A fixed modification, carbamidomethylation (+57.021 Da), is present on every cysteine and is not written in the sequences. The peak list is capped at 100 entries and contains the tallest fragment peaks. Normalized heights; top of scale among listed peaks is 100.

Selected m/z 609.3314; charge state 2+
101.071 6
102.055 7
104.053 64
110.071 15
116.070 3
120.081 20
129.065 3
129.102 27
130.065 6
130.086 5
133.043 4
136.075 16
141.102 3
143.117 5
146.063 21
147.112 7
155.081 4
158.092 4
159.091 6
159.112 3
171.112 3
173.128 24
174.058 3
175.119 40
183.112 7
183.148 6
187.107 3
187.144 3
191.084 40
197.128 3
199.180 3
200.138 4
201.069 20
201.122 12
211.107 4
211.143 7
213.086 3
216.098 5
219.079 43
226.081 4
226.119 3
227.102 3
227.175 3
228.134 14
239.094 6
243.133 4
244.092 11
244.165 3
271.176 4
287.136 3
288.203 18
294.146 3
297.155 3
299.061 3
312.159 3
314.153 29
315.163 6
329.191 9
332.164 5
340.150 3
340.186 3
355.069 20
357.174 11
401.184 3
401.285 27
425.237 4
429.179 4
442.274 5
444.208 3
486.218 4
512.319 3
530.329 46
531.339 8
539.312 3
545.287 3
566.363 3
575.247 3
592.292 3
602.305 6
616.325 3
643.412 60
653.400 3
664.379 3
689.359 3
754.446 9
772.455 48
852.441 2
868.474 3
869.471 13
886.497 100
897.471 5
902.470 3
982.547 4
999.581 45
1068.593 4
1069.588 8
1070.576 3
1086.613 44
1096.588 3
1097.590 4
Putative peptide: MSLNELEILR
Confidence: 99%
Modifications: none; Mass error: -0.3 ppm; Bonds covered: 9 of 9; Protein match: Coiled-coil domain-containing protein 146 (CCDC146, Q8IYE0); Location: 548-557; Protein's organism: Homo sapiens; Neutral mass: 1216.648 Da; Order not shown by the fragments: none
Labelled peaks:
Imm-E: 102.06
Imm-M: 104.05
y1-NH3: 158.09
int SL-CO: 173.13
y1: 175.12
int SL-H2O: 183.11
a2: 191.08
int IL-CO: 199.18
int LN-CO: 200.14
b2-H2O: 201.07
int SL: 201.12
int NE-CO: 216.10
b2: 219.08
int NE-H2O: 226.08
int IL: 227.18
int LN: 228.13
int EL: 243.13
int NE: 244.09
y2-NH3: 271.18
y2: 288.20
b3-H2O: 314.15
b3: 332.16
int LNE: 357.17
y3: 401.29
b4-NH3: 429.18
int SLNE: 444.21
int NELE: 486.22
y4-H2O: 512.32
y4: 530.33
b5: 575.25
y5: 643.41
y6-H2O: 754.45
y6: 772.46
y7-NH3: 869.47
y7: 886.50
y8-NH3: 982.55
y8: 999.58
y9-H2O: 1068.59
y9-NH3: 1069.59
y9: 1086.61

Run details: The sample comes from Homo sapiens. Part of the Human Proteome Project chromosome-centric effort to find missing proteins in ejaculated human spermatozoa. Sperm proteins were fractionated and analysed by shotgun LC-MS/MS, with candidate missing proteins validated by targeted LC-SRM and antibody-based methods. Recorded for this sample: material: ejaculated spermatozoa. Protease for the digest: trypsin. Ions fragmented via HCD.